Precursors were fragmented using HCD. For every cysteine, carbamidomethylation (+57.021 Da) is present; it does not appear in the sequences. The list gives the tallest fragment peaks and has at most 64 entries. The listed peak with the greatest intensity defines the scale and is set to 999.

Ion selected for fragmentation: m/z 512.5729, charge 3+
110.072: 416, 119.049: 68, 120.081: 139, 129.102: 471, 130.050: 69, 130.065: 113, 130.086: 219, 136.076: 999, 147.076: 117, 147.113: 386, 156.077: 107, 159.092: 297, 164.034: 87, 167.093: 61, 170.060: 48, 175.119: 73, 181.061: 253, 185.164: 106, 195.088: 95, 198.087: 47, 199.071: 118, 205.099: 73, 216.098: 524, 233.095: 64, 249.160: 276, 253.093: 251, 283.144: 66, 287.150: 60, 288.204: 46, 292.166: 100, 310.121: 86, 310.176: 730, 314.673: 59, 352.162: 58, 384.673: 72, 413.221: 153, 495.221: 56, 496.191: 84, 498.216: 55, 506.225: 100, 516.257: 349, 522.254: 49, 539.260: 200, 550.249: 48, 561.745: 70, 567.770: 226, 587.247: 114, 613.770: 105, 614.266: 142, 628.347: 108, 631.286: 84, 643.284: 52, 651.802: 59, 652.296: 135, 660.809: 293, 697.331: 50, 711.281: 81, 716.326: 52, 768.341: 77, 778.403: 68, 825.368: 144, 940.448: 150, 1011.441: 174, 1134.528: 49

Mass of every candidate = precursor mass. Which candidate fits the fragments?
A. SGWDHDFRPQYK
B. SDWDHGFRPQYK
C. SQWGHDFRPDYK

C

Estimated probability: 99%
Labelled peaks:
y1 +K: 147.11
y2 +Y: 310.18
y4 +PD: 522.25
y7 +DFR: 940.45
y8^2+ +H: 539.26
y9 +G: 1134.53
y9^2+: 567.77
y10^2+ +W: 660.81
b2 +SQ: 216.10
b6: 711.28
b10^2+: 613.77
y1-H2O: 129.10
y1-NH3: 130.09
y2-H2O: 292.17
y2-NH3^2+: 147.08
y10-H2O^2+: 651.80
y10-NH3^2+: 652.30
y11-NH3^2+: 716.33
b2-H2O: 198.09
b2-NH3: 199.07
internal GH-CO: 167.09
internal GH: 195.09
internal HD: 253.09
internal WGHD: 496.19
internal DFRP: 516.26
imm(H): 110.07
imm(F): 120.08
imm(Y): 136.08
imm(W): 159.09
b10^2+ M+1: 614.27